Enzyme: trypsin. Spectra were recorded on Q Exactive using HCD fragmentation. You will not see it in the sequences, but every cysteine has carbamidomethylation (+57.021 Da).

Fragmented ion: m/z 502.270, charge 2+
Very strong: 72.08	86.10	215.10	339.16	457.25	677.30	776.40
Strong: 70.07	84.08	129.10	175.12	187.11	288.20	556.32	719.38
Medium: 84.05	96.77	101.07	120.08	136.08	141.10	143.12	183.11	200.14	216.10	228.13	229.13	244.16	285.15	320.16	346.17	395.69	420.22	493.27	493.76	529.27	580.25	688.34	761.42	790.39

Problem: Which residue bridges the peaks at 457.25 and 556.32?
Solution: The separation is 99.07, consistent with valine (V) at residue mass 99.07.

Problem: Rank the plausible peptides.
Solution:
* AGVGYVPQGR (confidence 99%)

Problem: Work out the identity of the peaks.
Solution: 70.07 is imm. P; 72.08 is imm. V; 84.05 is imm. Q-NH3; 101.07 is a2; 136.08 is imm. Y; 175.12 is y1; 200.14 is a3; 228.13 is b3; 285.15 is b4; 320.16 is int(VGY); 457.25 is y4; 493.27 is precursor-H2O++; 529.27 is b6-H2O; 556.32 is y5; 719.38 is y6; 776.40 is y7

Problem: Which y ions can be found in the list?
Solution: y1, y4, y5, y6 and y7.

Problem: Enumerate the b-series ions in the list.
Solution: b3 and b4.

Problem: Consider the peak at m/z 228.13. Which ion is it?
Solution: What appears at m/z 228.13 is b3, namely the first 3 residues (AGV), charge 1+.

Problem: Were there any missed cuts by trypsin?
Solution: There are none.